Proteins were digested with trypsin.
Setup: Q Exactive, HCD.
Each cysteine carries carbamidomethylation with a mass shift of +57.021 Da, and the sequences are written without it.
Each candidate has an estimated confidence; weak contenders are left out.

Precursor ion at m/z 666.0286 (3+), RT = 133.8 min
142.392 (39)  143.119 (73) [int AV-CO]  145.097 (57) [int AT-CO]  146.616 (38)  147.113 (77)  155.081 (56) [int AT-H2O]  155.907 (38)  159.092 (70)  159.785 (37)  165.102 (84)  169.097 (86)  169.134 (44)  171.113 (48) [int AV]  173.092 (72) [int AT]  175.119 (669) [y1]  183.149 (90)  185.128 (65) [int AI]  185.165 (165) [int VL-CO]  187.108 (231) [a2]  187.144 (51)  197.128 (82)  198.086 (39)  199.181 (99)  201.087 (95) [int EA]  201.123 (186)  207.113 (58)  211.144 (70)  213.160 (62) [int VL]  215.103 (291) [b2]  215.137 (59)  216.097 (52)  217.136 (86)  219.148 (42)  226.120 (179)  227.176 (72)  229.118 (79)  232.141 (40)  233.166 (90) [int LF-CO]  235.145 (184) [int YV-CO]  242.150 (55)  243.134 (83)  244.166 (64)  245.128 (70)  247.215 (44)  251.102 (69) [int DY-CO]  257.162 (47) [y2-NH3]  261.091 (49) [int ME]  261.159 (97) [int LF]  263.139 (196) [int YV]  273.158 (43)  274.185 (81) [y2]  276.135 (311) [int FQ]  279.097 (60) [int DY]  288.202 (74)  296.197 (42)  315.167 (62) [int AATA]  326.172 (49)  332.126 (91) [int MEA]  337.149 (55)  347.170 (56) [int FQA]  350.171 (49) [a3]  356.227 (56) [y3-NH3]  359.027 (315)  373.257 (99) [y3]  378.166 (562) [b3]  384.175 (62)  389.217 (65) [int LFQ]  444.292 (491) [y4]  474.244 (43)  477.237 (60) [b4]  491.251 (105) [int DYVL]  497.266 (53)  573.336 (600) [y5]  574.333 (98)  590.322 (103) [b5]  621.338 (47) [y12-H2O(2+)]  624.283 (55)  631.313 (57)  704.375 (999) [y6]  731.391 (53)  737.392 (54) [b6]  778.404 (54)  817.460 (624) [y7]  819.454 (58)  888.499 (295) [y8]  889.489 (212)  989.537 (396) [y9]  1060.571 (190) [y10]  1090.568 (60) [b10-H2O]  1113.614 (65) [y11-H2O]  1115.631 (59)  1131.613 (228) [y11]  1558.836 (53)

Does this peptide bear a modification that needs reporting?
No, none.

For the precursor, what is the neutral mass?
Applying (m/z − 1.00728) × 3 yields 1995.064 Da.

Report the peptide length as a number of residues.
Residue count: 18.

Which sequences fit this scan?
#1 VDYVLFQAATAIMEAVVR (strong)

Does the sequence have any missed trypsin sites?
No.

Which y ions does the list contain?
y1, y2, y3, y4, y5, y6, y7, y8, y9, y10 and y11.